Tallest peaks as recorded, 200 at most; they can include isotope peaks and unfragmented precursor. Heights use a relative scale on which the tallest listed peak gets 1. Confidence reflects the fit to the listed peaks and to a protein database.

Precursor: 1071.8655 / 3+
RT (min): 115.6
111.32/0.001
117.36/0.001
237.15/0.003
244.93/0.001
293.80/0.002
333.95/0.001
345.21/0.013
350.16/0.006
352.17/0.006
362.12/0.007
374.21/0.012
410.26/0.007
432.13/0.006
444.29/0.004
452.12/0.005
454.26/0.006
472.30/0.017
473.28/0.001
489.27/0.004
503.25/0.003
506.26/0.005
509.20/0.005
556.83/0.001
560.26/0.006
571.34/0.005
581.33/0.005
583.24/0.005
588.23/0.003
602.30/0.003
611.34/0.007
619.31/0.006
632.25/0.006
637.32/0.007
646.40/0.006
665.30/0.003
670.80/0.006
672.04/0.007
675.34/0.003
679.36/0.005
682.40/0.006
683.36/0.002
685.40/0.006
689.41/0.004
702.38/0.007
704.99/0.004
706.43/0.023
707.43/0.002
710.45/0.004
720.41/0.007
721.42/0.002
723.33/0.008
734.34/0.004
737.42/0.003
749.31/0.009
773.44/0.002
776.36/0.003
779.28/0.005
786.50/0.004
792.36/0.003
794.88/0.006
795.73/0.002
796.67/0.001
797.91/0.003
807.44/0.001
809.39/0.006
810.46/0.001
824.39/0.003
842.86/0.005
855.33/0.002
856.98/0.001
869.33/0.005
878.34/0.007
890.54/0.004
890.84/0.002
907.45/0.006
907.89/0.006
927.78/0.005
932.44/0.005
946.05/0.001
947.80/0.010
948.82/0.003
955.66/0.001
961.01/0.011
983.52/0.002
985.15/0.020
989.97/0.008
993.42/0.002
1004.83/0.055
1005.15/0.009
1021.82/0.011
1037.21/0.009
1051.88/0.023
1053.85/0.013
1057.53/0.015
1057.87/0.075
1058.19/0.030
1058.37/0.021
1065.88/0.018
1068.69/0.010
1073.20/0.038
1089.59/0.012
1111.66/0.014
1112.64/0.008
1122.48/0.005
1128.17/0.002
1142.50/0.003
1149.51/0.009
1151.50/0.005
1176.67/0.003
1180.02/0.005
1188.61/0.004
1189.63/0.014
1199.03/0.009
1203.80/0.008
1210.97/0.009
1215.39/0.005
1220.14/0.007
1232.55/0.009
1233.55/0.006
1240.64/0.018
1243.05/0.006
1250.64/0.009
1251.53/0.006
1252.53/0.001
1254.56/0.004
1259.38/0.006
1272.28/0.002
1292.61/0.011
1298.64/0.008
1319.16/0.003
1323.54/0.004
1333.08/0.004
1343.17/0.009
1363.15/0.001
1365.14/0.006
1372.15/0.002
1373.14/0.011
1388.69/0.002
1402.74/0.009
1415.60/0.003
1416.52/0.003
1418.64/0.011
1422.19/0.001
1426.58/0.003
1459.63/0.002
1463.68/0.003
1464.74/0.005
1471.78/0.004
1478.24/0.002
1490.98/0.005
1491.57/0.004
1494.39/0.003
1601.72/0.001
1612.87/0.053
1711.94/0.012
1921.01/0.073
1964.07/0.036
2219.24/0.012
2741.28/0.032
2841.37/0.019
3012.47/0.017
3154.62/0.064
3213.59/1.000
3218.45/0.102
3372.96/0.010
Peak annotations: none made
First choice: unknown
Neutral mass: 3212.575 Da

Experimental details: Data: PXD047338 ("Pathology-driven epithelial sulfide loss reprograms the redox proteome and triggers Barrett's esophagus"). Species of origin: Homo sapiens. Sample details: material: esophageal biopsy. For digestion, trypsin was used. MS instrument: timsTOF Pro 2.